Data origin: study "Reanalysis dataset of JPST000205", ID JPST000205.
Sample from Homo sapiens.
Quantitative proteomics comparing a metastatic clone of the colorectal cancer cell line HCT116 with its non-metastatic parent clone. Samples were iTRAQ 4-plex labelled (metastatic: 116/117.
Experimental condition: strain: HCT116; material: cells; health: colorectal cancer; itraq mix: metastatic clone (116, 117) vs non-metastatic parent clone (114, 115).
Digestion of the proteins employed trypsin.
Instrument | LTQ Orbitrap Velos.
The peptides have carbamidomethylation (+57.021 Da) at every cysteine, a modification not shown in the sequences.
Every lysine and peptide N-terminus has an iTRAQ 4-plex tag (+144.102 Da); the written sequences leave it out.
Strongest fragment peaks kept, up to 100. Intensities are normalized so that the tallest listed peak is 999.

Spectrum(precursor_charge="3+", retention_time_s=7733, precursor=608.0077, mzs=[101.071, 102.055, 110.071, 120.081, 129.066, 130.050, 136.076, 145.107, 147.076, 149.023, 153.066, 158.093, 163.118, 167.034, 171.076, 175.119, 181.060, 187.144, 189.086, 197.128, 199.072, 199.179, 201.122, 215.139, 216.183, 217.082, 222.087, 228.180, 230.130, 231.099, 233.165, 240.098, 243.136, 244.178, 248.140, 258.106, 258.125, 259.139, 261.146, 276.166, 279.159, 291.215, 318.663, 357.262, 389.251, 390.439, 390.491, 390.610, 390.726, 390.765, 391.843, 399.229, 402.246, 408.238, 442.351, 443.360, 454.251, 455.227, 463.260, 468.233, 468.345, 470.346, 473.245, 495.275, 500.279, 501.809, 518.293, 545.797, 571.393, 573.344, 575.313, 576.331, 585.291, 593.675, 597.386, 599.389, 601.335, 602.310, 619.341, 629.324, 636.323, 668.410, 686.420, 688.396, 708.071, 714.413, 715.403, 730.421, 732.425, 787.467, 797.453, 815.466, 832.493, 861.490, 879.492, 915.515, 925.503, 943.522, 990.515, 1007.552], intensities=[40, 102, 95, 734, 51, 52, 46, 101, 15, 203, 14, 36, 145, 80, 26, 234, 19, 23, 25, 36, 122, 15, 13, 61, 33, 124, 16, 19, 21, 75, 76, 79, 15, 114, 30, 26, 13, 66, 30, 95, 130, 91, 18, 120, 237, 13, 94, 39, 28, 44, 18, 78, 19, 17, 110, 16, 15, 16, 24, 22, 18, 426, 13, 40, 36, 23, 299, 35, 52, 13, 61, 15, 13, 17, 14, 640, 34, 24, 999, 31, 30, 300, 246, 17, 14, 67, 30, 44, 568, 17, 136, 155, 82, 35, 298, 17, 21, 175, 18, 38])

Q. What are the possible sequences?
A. VLLESEQFLTELTR (0.99)

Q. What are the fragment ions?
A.
- 101.071: imm Q
- 102.055: imm E
- 120.081: imm F
- 158.093: y1-17
- 175.119: y1
- 187.144: int(LT-28)
- 189.086: int(ES-28)
- 197.128: int(LT-18)
- 199.072: int(ES-18)
- 215.139: int(LT)
- 216.183: a1
- 217.082: int(ES)
- 231.099: int(TE)
- 240.098: int(EQ-18)
- 244.178: b1
- 258.106: int(EQ)
- 259.139: y2-17
- 276.166: y2
- 357.262: b2
- 389.251: y3
- 442.351: a3
- 470.346: b3
- 495.275: y8-18(2+)
- 500.279: y4-18
- 518.293: y4
- 571.393: a4
- 599.389: b4
- 601.335: y5-18
- 602.310: y5-17
- 619.341: y5
- 668.410: b5-18
- 686.420: b5
- 714.413: y6-18
- 715.403: y6-17
- 732.425: y6
- 787.467: a6
- 797.453: b6-18
- 815.466: b6
- 861.490: y7-18
- 879.492: y7
- 925.503: b7-18
- 943.522: b7
- 1007.552: y8

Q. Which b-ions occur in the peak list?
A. b1, b2, b3, b4, b5, b6 and b7.

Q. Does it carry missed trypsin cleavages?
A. No.

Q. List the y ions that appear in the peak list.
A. y1, y2, y3, y4, y5, y6, y7 and y8.